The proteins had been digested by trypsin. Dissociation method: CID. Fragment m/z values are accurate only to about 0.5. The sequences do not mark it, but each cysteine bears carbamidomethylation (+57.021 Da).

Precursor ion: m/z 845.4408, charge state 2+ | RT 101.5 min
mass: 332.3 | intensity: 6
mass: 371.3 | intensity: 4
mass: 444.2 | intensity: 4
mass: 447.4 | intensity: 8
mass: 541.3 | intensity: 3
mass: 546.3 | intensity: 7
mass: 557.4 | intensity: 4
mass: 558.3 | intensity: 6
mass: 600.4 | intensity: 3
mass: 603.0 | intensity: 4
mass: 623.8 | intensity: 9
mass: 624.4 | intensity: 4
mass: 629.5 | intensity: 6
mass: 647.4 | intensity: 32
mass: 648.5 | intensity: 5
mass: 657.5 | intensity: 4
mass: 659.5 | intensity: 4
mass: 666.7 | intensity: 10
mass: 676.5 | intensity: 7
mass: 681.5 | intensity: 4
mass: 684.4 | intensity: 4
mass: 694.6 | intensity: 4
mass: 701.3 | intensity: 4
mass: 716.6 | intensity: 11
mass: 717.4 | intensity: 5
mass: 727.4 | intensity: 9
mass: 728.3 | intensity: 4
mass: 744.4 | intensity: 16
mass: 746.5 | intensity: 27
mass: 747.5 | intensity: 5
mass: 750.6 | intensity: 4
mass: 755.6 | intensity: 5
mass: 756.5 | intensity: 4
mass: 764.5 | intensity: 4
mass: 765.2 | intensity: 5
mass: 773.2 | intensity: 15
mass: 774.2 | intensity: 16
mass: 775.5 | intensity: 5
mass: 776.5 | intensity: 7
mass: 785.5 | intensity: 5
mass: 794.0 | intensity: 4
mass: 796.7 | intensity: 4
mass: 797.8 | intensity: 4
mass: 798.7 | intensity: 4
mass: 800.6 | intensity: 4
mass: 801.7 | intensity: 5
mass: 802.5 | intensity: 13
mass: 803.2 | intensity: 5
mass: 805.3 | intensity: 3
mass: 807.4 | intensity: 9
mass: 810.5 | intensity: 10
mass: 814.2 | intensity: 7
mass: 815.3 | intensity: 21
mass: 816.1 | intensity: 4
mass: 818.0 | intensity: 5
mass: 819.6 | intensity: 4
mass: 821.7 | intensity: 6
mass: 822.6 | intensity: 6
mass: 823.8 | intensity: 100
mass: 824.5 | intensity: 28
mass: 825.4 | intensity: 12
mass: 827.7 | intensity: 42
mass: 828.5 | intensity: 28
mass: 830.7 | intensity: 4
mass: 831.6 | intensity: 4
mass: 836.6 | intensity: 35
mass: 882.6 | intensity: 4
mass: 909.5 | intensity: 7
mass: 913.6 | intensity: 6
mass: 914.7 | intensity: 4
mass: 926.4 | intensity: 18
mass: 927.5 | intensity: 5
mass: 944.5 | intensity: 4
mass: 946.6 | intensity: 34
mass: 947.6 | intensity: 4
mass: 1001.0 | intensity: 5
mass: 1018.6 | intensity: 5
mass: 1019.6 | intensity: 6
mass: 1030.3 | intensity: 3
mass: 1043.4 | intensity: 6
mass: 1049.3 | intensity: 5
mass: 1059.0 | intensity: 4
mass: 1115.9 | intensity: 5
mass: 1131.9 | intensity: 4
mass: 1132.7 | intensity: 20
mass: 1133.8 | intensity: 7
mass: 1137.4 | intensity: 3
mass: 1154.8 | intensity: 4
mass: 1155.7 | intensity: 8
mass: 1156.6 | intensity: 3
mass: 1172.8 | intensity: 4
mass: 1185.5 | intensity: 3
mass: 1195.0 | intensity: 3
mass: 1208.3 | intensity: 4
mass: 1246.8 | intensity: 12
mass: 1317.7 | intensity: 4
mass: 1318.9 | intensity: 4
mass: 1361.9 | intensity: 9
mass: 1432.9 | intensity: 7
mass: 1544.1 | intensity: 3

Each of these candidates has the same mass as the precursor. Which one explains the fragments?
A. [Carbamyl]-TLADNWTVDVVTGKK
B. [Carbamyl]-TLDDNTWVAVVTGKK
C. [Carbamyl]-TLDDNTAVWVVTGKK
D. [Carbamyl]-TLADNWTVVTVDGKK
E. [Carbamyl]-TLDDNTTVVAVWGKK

D, namely [Carbamyl]-TLADNWTVVTVDGKK.

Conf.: probable, 85%
Peak assignments:
332.3: y3+
444.2: b4+
447.4: y4+
541.3: b5-NH3+
546.3: y5+
558.3: b5+
623.8: y11++
629.5: y6-H2O+
647.4: y6+
648.5: y6+ iso1
681.5: y12++
727.4: b6-NH3+
728.3: b6-NH3+ iso1
744.4: b6+
746.5: y7+
747.5: y7+ iso1
836.6: precursor-H2O++
926.4: b8-H2O+
944.5: b8+
946.6: y9+
947.6: y9+ iso1
1132.7: y10+
1133.8: y10+ iso1
1246.8: y11+
1361.9: y12+
1432.9: y13+